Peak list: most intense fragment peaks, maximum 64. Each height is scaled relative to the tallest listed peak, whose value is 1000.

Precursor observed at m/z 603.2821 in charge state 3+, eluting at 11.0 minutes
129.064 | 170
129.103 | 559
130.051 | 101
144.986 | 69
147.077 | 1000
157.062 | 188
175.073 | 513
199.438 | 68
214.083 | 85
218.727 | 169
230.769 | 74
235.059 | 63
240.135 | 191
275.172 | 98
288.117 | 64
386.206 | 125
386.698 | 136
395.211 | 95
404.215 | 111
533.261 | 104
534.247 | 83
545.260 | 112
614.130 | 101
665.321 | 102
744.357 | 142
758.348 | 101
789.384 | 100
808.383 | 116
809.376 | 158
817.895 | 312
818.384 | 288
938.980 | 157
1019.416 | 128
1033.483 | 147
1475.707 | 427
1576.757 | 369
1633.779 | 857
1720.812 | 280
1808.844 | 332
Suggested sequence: SSGTGEQKEDQKEEKQ
Match confidence: 99%
PTMs: none
Monoisotopic mass: 1806.8232 Da
Error: +0.7 ppm
Share of listed intensity explained: 59%
From protein: Stress-70 protein, mitochondrial (HSPA9, P38646)
Residues: 664-679
Protein's organism: Homo sapiens
Measured neutral mass: 1806.824 Da
Fragment matches: 147.08 = y1; 275.17 = y2; 404.22 = y3; 533.26 = y4; 395.21 = y6++; 1033.48 = y8; 1475.71 = y12; 1576.76 = y13; 1633.78 = y14; 545.26 = y14+++; 1720.81 = y15; 175.07 = b2; 130.05 = y1-NH3; 386.21 = y3-H2O; 386.70 = y6-NH3++; 808.38 = y14-H2O++; 157.06 = b2-H2O; 214.08 = b3-H2O

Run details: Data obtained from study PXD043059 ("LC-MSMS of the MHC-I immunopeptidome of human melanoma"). Origin (species): Homo sapiens. Experimental condition: extract: MHC class I immunoprecipitated peptides. Was there a digestion step? No, the peptides were measured without protease treatment. Instrument for these spectra: orbitrap.